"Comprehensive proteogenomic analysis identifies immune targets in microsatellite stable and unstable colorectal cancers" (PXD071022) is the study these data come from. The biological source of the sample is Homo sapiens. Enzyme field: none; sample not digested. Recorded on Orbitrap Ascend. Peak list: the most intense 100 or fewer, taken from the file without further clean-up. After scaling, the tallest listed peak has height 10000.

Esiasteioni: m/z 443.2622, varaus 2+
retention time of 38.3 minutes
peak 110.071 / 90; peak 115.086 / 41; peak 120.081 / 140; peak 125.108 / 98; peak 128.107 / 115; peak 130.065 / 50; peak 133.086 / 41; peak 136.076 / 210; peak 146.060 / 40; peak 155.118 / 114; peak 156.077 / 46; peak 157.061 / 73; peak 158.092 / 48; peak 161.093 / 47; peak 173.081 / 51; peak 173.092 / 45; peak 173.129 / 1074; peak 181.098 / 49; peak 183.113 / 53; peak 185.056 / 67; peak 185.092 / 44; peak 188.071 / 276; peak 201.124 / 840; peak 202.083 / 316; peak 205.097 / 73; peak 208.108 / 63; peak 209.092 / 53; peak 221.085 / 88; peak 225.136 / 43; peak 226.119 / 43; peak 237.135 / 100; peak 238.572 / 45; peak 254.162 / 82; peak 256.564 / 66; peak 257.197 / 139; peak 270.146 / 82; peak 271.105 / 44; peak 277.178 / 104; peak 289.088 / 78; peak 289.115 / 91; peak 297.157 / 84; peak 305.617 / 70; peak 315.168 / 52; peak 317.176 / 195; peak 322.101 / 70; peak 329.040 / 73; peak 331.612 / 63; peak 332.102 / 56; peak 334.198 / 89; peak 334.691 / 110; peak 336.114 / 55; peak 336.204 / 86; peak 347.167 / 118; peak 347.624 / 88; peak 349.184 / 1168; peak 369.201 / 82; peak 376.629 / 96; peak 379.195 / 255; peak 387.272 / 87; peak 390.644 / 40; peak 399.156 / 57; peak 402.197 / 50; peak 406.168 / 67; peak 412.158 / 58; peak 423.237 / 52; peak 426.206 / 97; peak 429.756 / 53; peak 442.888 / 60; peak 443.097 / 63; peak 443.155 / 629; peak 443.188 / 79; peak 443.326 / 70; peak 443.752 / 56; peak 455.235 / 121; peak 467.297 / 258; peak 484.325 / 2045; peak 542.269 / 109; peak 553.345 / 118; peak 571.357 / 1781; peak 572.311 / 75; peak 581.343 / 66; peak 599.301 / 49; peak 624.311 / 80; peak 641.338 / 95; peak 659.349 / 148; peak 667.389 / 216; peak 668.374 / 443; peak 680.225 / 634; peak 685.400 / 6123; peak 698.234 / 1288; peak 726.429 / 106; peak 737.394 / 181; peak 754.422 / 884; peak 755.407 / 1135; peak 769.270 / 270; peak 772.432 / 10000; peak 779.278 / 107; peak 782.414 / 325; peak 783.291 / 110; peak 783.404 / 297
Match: ISNSPRVI (confidence 0.99)
Modified residues: none
Elemental formula: C38H68N12O12
Calculated mass: 884.5080 Da
Backbone bonds with an ion: 6 of 7
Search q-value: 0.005
Measured neutral mass: 884.510 Da
Order not fixed by the main ion series: R6-V7
Peak identities: 173.13 (a2) | 183.11 (b2-H2O) | 185.09 (SP internal) | 201.12 (b2) | 202.08 (SN internal) | 254.16 (PR internal) | 271.11 (SNS-H2O internal) | 277.18 (y5-H2O^2) | 289.12 (SNS internal) | 297.16 (b3-H2O) | 315.17 (b3) | 334.20 (y6-H2O^2) | 334.69 (y6-NH3^2) | 369.20 (b7-NH3^2) | 387.27 (y3) | 402.20 (b4) | 455.24 (NSPR internal) | 467.30 (y4-NH3) | 484.33 (y4) | 553.35 (y5-H2O) | 571.36 (y5) | 667.39 (y6-H2O) | 668.37 (y6-NH3) | 685.40 (y6) | 726.43 (a7) | 737.39 (b7-NH3) | 754.42 (b7) | 755.41 (y7-NH3) | 772.43 (y7)